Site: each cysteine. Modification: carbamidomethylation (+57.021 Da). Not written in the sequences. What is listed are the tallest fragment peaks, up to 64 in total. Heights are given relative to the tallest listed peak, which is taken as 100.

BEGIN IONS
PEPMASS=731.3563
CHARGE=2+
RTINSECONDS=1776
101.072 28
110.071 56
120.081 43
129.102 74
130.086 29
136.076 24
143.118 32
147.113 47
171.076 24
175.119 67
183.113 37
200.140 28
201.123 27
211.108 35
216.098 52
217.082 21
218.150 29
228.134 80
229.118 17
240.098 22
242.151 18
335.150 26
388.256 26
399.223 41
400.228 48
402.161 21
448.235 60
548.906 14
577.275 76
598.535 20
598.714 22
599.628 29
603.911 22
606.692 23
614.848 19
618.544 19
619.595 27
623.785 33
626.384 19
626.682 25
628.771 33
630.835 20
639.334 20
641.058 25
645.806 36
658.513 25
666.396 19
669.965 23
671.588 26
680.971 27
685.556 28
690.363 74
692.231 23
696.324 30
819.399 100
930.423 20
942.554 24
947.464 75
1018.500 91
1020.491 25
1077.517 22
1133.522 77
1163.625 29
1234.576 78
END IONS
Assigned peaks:
175.119	y1
335.150	y2
448.235	y3
577.275	y4
690.363	y5
819.399	y6
947.464	y7
1018.500	y8
1133.522	y9
1234.576	y10
228.134	b2
211.108	b2-NH3
200.140	a2
402.161	int(NTDA)
101.072	Imm-Q
Best candidate: INTDAQELELCR, confident, 99%
Chemical formula: C59H100N18O23S; Theoretical neutral mass: 1460.6929 Da; Intensity explained: 40%; Cleavages seen: 10 of 11; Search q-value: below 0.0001; Source protein: Isoform 2 of Protein furry homolog-like (FRYL, O94915-2); Protein's organism: Homo sapiens; Neutral mass: 1460.698 Da

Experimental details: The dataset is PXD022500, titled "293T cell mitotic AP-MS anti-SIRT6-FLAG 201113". The specimen is from Homo sapiens. Conditions of this sample: strain: HEK293T; material: cells; treatment: paclitaxel (mitotic arrest); time: mitosis; medium: DMEM with 10% fetal bovine serum; extract: anti-FLAG immunoprecipitation, in-gel digest. Digestion: trypsin. Instrument: Q Exactive HF; fragmentation: HCD.